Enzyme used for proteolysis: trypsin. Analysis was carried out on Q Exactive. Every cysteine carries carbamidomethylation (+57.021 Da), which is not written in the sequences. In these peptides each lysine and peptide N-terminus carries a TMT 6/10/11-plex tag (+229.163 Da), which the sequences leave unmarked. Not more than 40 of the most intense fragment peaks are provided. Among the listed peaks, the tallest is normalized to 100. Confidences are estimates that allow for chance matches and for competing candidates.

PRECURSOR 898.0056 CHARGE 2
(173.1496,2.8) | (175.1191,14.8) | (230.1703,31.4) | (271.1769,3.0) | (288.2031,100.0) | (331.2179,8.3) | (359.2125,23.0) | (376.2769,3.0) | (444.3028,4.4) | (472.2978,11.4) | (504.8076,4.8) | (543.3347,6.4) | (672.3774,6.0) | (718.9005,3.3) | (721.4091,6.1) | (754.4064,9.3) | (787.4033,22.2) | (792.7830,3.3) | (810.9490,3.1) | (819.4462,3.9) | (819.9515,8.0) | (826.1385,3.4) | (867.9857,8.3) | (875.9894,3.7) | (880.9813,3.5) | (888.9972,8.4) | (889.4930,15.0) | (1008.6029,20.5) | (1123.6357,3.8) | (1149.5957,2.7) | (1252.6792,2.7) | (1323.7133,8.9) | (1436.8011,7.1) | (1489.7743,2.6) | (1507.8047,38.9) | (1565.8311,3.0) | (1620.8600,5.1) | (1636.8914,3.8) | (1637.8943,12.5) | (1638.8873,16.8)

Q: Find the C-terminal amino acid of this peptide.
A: R (arginine).

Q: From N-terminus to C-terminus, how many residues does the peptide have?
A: Its length is 11 residues.

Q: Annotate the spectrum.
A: 175.12 y1 | 230.17 cleaved tag | 271.18 y2-NH3 | 288.20 y2 | 331.22 a1 | 359.21 b1 | 444.30 a2 | 472.30 b2 | 504.81 y6^2 | 543.33 b3 | 672.38 b4 | 718.90 y10^2 | 721.41 int DFKT | 754.41 b9^2 | 787.40 b5 | 810.95 b10^2 | 889.00 prec-H2O^2 | 889.49 prec-NH3^2 | 1008.60 y6 | 1123.64 y7 | 1252.68 y8 | 1323.71 y9 | 1436.80 y10 | 1507.80 b9

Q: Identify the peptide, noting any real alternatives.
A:
* EIAQ(deam)DFKTDLR, firm, 99%

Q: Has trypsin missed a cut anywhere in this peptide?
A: n = 1; after K7.

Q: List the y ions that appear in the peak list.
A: y1, y2, y6, y7, y8, y9 and y10.

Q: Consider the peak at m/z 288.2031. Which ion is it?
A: You are looking at y2 at m/z 288.2031, which corresponds to the last 2 residues (LR), charge 1+.